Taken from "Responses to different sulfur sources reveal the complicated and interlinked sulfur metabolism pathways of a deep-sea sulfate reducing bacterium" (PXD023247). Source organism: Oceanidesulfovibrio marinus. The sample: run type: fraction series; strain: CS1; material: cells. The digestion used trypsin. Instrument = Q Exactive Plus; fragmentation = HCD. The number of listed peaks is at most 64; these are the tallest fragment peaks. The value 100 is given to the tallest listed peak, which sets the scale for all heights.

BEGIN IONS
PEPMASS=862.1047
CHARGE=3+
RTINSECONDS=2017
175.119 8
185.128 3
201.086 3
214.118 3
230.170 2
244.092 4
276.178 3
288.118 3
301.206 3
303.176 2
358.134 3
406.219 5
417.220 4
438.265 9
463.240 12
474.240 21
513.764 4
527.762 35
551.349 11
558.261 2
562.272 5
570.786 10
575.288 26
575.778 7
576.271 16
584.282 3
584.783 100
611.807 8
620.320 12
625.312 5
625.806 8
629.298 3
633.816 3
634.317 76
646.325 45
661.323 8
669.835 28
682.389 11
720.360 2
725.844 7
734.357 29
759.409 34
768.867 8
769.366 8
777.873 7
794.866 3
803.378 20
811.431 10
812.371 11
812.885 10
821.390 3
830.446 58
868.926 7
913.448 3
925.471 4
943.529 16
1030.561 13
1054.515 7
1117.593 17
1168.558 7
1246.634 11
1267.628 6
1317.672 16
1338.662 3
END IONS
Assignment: [TMT6plex]-AHLMENENVAESSIAIATGNQR
Confidence: 0.99
Elemental formula: C104[13C]4H179N32[15N]O38S
Calculated monoisotopic mass: 2583.2914 Da
Taxon: Oceanidesulfovibrio marinus
Observed mass: 2583.292 Da
Peak annotations: y1 (175.119); int(IA) (185.128); int(AE) (201.086); int(NV) (214.118); tag ion (230.170); int(EN) (244.092); b3++ (276.178); int(AES) (288.118); b1 (301.206); y2 (303.176); int(NEN) (358.134); b5++ (406.219); y3 (417.220); b2 (438.265); b6++ (463.240); y4 (474.240); b7++ (527.762); b3 (551.349); y5-NH3 (558.261); y5 (575.288); b8-H2O++ (575.778); b8-NH3++ (576.271); b8++ (584.783); b9-H2O++ (625.312); b9-NH3++ (625.806); y6-NH3 (629.298); b9++ (634.317); y6 (646.325); b10-NH3++ (661.323); b10++ (669.835); b4 (682.389); b11-NH3++ (725.844); b11++ (734.357); y7 (759.409); b12-H2O++ (768.867); b12-NH3++ (769.366); b12++ (777.873); b5 (811.431); b13++ (821.390); y8 (830.446); b14-H2O++ (868.926); b15++ (913.448); b6 (925.471); y9 (943.529); y10 (1030.561); b7 (1054.515); y11 (1117.593); b8 (1168.558); y12 (1246.634); b9 (1267.628); y13 (1317.672); b10 (1338.662)